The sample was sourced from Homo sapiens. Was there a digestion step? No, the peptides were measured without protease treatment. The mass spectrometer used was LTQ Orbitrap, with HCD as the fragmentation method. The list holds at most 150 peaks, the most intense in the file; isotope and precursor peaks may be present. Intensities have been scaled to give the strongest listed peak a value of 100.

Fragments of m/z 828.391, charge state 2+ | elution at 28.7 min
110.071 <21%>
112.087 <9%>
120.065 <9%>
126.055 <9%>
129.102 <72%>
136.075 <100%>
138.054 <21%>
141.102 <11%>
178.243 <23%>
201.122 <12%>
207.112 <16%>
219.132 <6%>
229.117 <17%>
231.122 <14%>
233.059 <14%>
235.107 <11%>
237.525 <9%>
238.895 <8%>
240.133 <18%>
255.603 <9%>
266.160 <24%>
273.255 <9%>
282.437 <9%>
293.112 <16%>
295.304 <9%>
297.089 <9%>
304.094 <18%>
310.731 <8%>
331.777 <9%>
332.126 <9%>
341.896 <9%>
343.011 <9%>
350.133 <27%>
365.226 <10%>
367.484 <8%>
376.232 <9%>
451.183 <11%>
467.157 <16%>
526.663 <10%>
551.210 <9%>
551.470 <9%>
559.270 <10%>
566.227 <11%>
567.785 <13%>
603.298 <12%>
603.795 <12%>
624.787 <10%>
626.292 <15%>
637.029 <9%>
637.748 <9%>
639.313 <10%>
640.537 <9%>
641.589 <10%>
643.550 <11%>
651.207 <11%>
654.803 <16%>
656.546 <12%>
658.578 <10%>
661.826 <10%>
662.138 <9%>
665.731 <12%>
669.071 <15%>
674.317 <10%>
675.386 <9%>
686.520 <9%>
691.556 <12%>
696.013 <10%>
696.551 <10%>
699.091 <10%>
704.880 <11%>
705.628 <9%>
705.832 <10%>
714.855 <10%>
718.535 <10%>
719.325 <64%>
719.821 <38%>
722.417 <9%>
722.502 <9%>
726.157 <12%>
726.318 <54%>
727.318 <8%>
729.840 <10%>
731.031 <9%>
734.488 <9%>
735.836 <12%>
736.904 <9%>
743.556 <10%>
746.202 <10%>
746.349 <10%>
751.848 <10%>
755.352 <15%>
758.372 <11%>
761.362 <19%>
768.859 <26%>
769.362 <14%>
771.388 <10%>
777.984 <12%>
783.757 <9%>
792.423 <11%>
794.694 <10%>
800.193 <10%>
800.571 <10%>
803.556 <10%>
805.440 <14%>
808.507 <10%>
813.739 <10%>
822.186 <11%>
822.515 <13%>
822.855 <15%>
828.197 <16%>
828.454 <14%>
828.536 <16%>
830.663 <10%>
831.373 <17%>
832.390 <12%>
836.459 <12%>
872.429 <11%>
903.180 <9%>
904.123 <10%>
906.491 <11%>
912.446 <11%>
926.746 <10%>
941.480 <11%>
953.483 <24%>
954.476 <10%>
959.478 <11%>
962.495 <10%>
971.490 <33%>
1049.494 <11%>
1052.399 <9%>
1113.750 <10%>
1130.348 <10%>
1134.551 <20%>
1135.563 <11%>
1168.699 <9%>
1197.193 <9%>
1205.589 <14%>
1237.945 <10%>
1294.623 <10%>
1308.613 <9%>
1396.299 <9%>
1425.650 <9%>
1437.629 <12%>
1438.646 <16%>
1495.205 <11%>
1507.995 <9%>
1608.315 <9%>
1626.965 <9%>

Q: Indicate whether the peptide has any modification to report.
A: None to report.

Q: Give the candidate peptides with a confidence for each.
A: ADYEKHKVYACEVT (0.98)

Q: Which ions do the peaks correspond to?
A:
imm H: 110.071
y1: 120.065
imm Y: 136.075
y2-H2O: 201.122
y2: 219.132
internal ACE: 304.094
b3-H2O: 332.126
b3: 350.133
internal HKV: 365.226
y4: 451.183
internal YACE: 467.157
b9-NH3 2+: 559.270
b9 2+: 567.785
b10 2+: 603.298
b10 2+ isotope: 603.795
b11 2+: 654.803
b12 2+: 719.325
b12 2+ isotope: 719.821
b6-H2O: 726.318
b6-H2O isotope: 727.318
b13 2+: 768.859
b13 2+ isotope: 769.362
b7: 872.429
y8: 912.446
b8-H2O: 953.483
b8: 971.490
y9: 1049.494
b9: 1134.551
b9 isotope: 1135.563
b10: 1205.589
b12: 1437.629

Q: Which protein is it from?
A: Immunoglobulin kappa constant (IGKC, P01834), residues 77 to 90 (shared; other genes: 1).

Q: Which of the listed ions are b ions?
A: b3, b7, b8, b9, b10, b11, b12 and b13.

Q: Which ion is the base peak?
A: The peak at m/z 136.075 is assigned to imm Y, which represents the immonium ion of tyrosine.